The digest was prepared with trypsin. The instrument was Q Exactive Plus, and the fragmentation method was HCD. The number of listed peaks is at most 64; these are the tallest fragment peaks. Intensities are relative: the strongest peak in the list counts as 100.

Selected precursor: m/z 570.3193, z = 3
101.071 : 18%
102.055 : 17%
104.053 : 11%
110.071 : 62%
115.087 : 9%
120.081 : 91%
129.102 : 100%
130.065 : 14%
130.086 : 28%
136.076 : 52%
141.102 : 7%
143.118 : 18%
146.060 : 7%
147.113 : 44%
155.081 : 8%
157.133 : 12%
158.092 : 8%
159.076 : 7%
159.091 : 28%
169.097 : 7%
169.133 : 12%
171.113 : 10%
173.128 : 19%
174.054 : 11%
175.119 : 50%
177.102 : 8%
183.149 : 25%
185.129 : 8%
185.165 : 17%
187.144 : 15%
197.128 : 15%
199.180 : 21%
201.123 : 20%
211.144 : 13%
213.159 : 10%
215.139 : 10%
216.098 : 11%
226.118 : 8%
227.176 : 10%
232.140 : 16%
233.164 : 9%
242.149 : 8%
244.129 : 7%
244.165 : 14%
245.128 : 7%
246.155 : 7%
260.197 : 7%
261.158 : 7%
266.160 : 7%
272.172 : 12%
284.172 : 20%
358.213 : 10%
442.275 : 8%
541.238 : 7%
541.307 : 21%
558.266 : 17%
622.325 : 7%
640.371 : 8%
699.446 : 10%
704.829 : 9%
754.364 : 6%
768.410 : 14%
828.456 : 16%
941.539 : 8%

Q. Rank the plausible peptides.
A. DKWQPLLSTVTGVHK [confident, 99%]

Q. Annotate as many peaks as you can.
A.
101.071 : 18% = imm(Q)
102.055 : 17% = none
104.053 : 11% = none
110.071 : 62% = imm(H)
115.087 : 9% = none
120.081 : 91% = none
129.102 : 100% = y1-H2O
130.065 : 14% = none
130.086 : 28% = y1-NH3
136.076 : 52% = none
141.102 : 7% = none
143.118 : 18% = none
146.060 : 7% = none
147.113 : 44% = y1
155.081 : 8% = none
157.133 : 12% = none
158.092 : 8% = none
159.076 : 7% = none
159.091 : 28% = imm(W)
169.097 : 7% = none
169.133 : 12% = none
171.113 : 10% = none
173.128 : 19% = none
174.054 : 11% = none
175.119 : 50% = none
177.102 : 8% = none
183.149 : 25% = none
185.129 : 8% = none
185.165 : 17% = none
187.144 : 15% = none
197.128 : 15% = none
199.180 : 21% = none
201.123 : 20% = none
211.144 : 13% = none
213.159 : 10% = none
215.139 : 10% = none
216.098 : 11% = none
226.118 : 8% = b2-H2O
227.176 : 10% = none
232.140 : 16% = none
233.164 : 9% = none
242.149 : 8% = none
244.129 : 7% = b2
244.165 : 14% = none
245.128 : 7% = none
246.155 : 7% = none
260.197 : 7% = none
261.158 : 7% = none
266.160 : 7% = y2-H2O
272.172 : 12% = none
284.172 : 20% = y2
358.213 : 10% = none
442.275 : 8% = none
541.238 : 7% = b4-NH3
541.307 : 21% = y5
558.266 : 17% = b4
622.325 : 7% = none
640.371 : 8% = y6
699.446 : 10% = none
704.829 : 9% = none
754.364 : 6% = none
768.410 : 14% = b6
828.456 : 16% = y8
941.539 : 8% = y9